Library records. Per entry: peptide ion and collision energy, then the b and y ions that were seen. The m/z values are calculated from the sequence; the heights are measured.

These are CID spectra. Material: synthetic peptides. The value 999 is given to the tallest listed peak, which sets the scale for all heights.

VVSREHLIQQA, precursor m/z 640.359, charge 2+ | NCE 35
```
218.114 <80> = y2
346.172 <120> = y3
355.203 <50> = y6^2
411.235 <120> = b7^2
442.277 <50> = b4
459.256 <170> = y4
467.777 <130> = b8^2
531.806 <669> = b9^2
541.291 <120> = y9^2
571.320 <80> = b5
572.340 <90> = y5
590.825 <60> = y10^2
595.836 <749> = b10^2
708.379 <260> = b6
709.399 <140> = y6
821.463 <450> = b7
838.442 <20> = y7
934.547 <999> = b8
994.543 <10> = y8
1062.605 <400> = b9
1081.575 <70> = y9
```

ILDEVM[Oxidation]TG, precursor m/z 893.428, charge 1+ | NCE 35
```
324.122 <155> = y3
342.202 <72> = b3
423.191 <144> = y4
471.245 <165> = b4
552.233 <175> = y5
570.313 <752> = b5
667.260 <247> = y6
717.349 <979> = b6
780.344 <319> = y7
818.396 <999> = b7
```

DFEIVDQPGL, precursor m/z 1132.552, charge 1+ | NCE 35
```
392.145 <110> = b3
414.235 <30> = y4
505.229 <210> = b4
529.262 <30> = y5
604.298 <320> = b5
628.330 <40> = y6
719.325 <130> = b6
741.414 <40> = y7
847.383 <999> = b7
870.457 <20> = y8
944.436 <60> = b8
1001.457 <170> = b9
1017.525 <20> = y9
```

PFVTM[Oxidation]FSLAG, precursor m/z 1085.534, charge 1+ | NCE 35
```
445.245 <10> = b4
494.261 <20> = y5
592.280 <30> = b5
641.296 <10> = y6
739.348 <130> = b6
742.344 <20> = y7
826.380 <100> = b7
939.464 <230> = b8
1010.502 <999> = b9
```

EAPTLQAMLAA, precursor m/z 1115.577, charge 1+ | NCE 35
```
604.312 <20> = y6
640.330 <20> = b6
711.367 <40> = b7
842.408 <130> = b8
915.497 <100> = y9
955.492 <669> = b9
1026.529 <999> = b10
```

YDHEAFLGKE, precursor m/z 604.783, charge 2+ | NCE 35
```
276.155 <70> = y2
279.098 <20> = b2
297.168 <40> = y5^2
332.687 <20> = y6^2
333.177 <150> = y3
382.156 <30> = b6^2
416.156 <140> = b3
438.698 <20> = b7^2
446.261 <170> = y4
465.738 <999> = y8^2
467.209 <40> = b8^2
523.251 <150> = y9^2
531.256 <260> = b9^2
545.199 <170> = b4
593.329 <110> = y5
616.236 <90> = b5
664.366 <240> = y6
763.305 <230> = b6
793.409 <220> = y7
876.389 <490> = b7
930.468 <90> = y8
933.410 <410> = b8
1045.495 <20> = y9
1061.505 <80> = b9
```

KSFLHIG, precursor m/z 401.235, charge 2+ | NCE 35
```
189.123 <280> = y2
216.134 <30> = b2
293.671 <40> = y5^2
307.176 <380> = b5^2
326.182 <150> = y3
363.719 <390> = b6^2
439.266 <60> = y4
476.287 <110> = b4
586.335 <190> = y5
613.346 <999> = b5
673.367 <929> = y6
```

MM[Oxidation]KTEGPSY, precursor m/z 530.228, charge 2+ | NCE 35
```
182.081 <100> = y1
269.113 <70> = y2
279.083 <210> = b2
366.166 <140> = y3
396.175 <40> = b7^2
407.178 <110> = b3
423.187 <270> = y4
439.691 <509> = b8^2
464.708 <120> = y8^2
508.226 <140> = b4
552.230 <30> = y5
637.268 <220> = b5
653.278 <130> = y6
694.290 <100> = b6
781.373 <999> = y7
791.343 <30> = b7
878.375 <100> = b8
928.408 <270> = y8
```